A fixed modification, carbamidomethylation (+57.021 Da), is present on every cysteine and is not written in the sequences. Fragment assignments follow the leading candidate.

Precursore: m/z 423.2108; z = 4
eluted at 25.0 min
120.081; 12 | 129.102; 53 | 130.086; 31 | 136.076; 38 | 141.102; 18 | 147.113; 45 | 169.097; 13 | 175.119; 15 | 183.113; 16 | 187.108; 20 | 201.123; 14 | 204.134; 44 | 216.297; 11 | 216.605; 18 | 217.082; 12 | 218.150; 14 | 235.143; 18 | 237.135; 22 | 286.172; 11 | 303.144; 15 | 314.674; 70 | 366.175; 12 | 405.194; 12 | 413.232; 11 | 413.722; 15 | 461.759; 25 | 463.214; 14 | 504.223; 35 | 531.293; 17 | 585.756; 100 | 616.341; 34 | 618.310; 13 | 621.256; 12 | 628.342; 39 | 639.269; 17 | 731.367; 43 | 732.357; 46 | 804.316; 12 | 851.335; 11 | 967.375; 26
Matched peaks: 147.113 y1 +K | 218.150 y2 +A | 413.232 y8(2+) | 461.759 y9(2+) +P | 237.135 b2 +VH | 366.175 b3 +E | 639.269 b6 +GSE | 129.102 y1-18 | 130.086 y1-17 | 201.123 y2-17 | 405.194 b4-18 | 621.256 b6-18
Likeliest peptide: VHEGSEEPATHNALAK 0.90
Modified residues: none
Molecular formula: C71H112N22O26
Intensity explained: 27%
Backbone bonds with an ion: 7 of 15
Measured neutral mass: 1688.814 Da
Order not shown by the fragments: V1-H2, G4-E6, A9-L14

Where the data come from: Proteins were proteolysed with trypsin. For these measurements the instrument was Q Exactive HF-X and fragmentation was done by HCD.